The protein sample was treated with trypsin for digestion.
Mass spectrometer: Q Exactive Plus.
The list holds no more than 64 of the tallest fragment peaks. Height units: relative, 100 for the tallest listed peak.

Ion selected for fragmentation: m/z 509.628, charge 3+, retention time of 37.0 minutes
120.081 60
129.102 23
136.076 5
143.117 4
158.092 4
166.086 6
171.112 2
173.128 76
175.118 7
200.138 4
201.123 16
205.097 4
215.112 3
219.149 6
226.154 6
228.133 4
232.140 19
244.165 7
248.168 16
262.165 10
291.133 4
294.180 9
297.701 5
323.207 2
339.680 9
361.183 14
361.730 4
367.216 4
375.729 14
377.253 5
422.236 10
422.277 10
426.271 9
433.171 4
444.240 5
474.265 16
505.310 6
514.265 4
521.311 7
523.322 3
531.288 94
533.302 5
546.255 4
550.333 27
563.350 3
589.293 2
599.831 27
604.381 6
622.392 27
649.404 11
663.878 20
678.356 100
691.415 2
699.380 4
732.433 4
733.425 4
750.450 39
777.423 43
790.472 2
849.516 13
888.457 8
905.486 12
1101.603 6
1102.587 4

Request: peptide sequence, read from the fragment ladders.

The precursor, m/z 509.628 with charge state 3+, has neutral mass 1525.862 Da.

The y series goes from the C-terminus, and its starting value is water plus a proton (19.018):
y1 175.118: +156.100 = R
y2 232.140: +57.022 = G
y3 361.183: +129.043 = E
y4 474.265: +113.082 = L/I
y5 531.288: +57.023 = G
y6 678.356: +147.068 = F
y7 777.423: +99.067 = V
y8 905.486: +128.063 = Q
y10 1101.603: +196.117 = a mass that would fit P + V
The gap from the last y ion to the whole peptide (MH+) is 425.27, which corresponds to unidentified residues

Series: b; read from: N-terminus; start: a proton (1.007):
b2 201.123: +200.116 = a mass that would fit L/I + S, or T + V
b4 426.271: +225.148 = a mass that would fit K + P
b5 523.322: +97.051 = P
b6 622.392: +99.070 = V
b7 750.450: +128.058 = Q
b8 849.516: +99.066 = V

These steps get as far as {200.116}{225.148}PVQVFGLEGR, leaving the gaps open. Leu and Ile weigh the same, so both are written L.

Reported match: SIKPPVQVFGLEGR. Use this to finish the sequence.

200.116: SI, 200.116 by calculation
225.148: KP, 225.148 by calculation
Its calculated mass is 1525.862 Da, and the precursor gives 1525.862.

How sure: very strong
What each peak is: 678.356 -> y6, 531.288 -> y5, 173.128 -> a2, 120.081 -> imm F, 777.423 -> y7, 750.450 -> b7, 599.831 -> y11^2, 622.392 -> b6, 663.878 -> y12^2, 232.140 -> y2, 201.123 -> b2, 474.265 -> y4, 375.729 -> b7^2, 361.183 -> y3, 849.516 -> b8, 905.486 -> y8, 262.165 -> b5^2, 422.277 -> int. KPPV, 422.236 -> int. PPVQ, 339.680 -> y6^2, 426.271 -> b4, 294.180 -> int. PPV, 888.457 -> y8-NH3, 175.118 -> y1, 521.311 -> int. PPVQV, 1101.603 -> y10, 226.154 -> int. KP, 505.310 -> b5-H2O, 604.381 -> b6-H2O, 444.240 -> y8-H2O^2, 733.425 -> b7-NH3, 158.092 -> y1-NH3, 205.097 -> int. FG, 514.265 -> y5-NH3, 228.133 -> int. VQ, 143.117 -> int. GL-CO, 367.216 -> b7-NH3^2, 732.433 -> b7-H2O, 200.138 -> int. VQ-CO, 523.322 -> b5, 215.112 -> y2-NH3, 323.207 -> int. KPP, 171.112 -> int. GL